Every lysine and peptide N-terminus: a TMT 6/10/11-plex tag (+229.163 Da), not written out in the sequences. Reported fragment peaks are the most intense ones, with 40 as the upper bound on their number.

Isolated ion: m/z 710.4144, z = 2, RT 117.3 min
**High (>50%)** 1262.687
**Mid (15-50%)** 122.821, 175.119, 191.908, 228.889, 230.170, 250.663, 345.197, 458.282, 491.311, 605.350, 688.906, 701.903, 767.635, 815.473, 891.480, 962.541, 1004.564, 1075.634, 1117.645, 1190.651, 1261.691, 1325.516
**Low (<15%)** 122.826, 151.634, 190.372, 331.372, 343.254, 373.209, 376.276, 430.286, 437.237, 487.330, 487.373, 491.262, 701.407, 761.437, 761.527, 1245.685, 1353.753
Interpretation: DLFGTQLIQR
Confidence: 99%
Competing matches: -
Modified residues: only the fixed ones
Molecular formula: C61[13C]4H107N16[15N]O18
Intensity explained: 43%
Backbone bonds with an ion: 7 of 9
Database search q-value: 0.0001
Order taken from the database: G4-Q6
Ions assigned: 230.170: cleaved tag, 345.197: b1, 891.480: b6, 175.119: y1, 1004.564: b7, 1075.634: y9, 458.282: b2, 962.541: y8, 815.473: y7, 701.903: precursor-NH3 2+, 605.350: b3, 1117.645: b8, 701.407: precursor-H2O 2+, 430.286: a2

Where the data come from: In terms of species, the sample is from Lacticaseibacillus rhamnosus. The study compares the proteomes of naturally secreted extracellular vesicles (EVs) and artificially generated cell-derived vesicles (CDVs) from a water kefir isolate of Lactobacillus rhamnosus. The vesicle types were also compared in antioxidant and anti-inflammatory cell assays. Six samples were TMT 6-plex labelled and pooled into one LC-MS/MS run. Sample conditions: strain: BS-Pro-8 (KCTC 15876BP); material: bacterial vesicles (extracellular vesicles and cell-derived vesicles, pooled); method: TMT 6-plex, nano-LC C18, Orbitrap Exploris 480; tmt channels: extracellular vesicles and cell-derived vesicles. The peptides come from proteins digested with trypsin. How were the ions fragmented? By HCD.